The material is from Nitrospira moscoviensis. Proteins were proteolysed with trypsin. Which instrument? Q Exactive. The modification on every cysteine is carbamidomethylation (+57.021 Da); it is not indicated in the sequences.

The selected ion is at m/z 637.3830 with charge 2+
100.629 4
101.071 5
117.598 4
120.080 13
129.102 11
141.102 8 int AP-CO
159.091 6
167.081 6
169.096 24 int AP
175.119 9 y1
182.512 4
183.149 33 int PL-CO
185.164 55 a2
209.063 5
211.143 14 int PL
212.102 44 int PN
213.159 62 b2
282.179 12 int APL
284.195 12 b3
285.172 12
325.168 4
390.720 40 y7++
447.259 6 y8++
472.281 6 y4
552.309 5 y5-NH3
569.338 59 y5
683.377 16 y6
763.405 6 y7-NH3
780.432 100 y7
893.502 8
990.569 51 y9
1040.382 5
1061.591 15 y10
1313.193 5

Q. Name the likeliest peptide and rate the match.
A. LVAPLPNPPSLR, 0.99

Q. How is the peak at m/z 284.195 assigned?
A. The peak at m/z 284.195 comes from b3, that is, the first 3 residues (LVA), charge 1+.

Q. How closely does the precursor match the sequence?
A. Error -3.1 ppm vs. calculated m/z 637.3850.

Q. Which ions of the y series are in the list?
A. y1, y4, y5, y6, y7, y8, y9 and y10.

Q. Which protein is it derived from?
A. Putative Fumarylacetoacetase (NITMOv2_0062, A0A0K2G6M8), residues 102 to 113.